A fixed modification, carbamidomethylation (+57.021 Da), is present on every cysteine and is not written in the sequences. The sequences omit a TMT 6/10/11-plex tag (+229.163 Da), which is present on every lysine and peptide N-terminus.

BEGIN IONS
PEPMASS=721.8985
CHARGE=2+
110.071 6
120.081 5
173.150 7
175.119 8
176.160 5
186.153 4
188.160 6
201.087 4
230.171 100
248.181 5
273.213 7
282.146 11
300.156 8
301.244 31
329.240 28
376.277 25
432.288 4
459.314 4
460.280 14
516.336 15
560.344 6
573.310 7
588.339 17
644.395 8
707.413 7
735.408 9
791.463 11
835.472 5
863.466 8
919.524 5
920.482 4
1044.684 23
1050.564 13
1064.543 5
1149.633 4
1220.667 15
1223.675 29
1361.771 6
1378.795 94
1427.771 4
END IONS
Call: VMQFQGM(ox)K
Assignment confidence: 0.99
Could also be: -
Error: -0.2 ppm | Share of listed intensity explained: 55% | Protein's organism: Homo sapiens | Observed mass: 1441.782 Da | Stretches of unproven order: none
Explained peaks:
120.08	imm. F
230.17	intact tag
301.24	a(1)
329.24	b(1)
376.28	y(1)
432.29	a(2)
459.31	y(2)-64
460.28	b(2)
516.34	y(3)-64
560.34	a(3)
588.34	b(3)
644.40	y(4)-64
707.41	a(4)
735.41	b(4)
791.46	y(5)-64
835.47	a(5)
863.47	b(5)
919.52	y(6)-64
920.48	b(6)
1050.56	y(7)-64

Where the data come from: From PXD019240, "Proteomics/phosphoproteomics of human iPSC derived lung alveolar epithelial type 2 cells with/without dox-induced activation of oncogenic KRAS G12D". This one is from Homo sapiens. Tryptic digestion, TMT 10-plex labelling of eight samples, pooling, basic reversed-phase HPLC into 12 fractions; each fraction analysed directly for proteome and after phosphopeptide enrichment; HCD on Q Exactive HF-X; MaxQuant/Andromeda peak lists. The sample: strain: iPSC line with NKX2-1 GFP and SFTPC tdTomato reporters; material: iPSC-derived alveolar epithelial type 2 cells; genotype: doxycycline-inducible KRAS G12D in AAVS1; extract: whole proteome; tmt mix: doxycycline vs vehicle. Proteins were digested with trypsin. Acquired on Q Exactive HF-X. Processing: isotope clusters collapsed and converted to charge 1; other peaks left as measured.